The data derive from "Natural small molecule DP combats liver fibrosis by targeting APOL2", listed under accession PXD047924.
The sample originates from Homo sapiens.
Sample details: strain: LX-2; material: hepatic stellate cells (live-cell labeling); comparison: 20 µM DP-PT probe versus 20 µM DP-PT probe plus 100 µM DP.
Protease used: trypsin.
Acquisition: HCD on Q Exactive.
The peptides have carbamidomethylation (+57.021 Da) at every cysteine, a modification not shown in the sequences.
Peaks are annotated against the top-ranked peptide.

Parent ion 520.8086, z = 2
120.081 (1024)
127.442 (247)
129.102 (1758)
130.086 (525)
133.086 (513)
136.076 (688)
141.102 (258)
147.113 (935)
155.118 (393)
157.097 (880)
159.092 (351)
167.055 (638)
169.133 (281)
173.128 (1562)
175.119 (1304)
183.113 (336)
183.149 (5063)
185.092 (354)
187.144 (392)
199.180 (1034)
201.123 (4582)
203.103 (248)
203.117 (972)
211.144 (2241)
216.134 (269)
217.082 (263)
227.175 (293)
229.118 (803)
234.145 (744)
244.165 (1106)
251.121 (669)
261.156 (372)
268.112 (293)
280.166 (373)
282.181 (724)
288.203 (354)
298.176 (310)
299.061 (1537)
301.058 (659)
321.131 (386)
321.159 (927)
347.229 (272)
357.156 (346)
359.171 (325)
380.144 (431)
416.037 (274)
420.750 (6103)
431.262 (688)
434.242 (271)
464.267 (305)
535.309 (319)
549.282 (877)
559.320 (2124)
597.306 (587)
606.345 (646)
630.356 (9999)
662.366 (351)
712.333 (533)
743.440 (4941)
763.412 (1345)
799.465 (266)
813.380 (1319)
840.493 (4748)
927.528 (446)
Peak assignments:
175.119 y1
288.203 y2
431.262 y3
559.320 y4
280.166 y4++
630.356 y5
743.440 y6
840.493 y7
420.750 y7++
927.528 y8
464.267 y8++
201.123 b2
298.176 b3
183.113 b2-H2O
173.128 a2
157.097 int. SP-CO
183.149 int. PL-CO
185.092 int. SP
211.144 int. PL
282.181 int. PLA
Likeliest peptide: LSPLAQE[Methyl]LR
Probability correct: 90%
Elemental formula: C46H81N13O14; Precursor mass error: +0.1 ppm; Intensity explained: 64%; Cleavages seen: 8 of 8; Protein match: Apolipoprotein A-I (APOA1, P15497); Measured neutral mass: 1039.603 Da; Residues the ladder does not order: none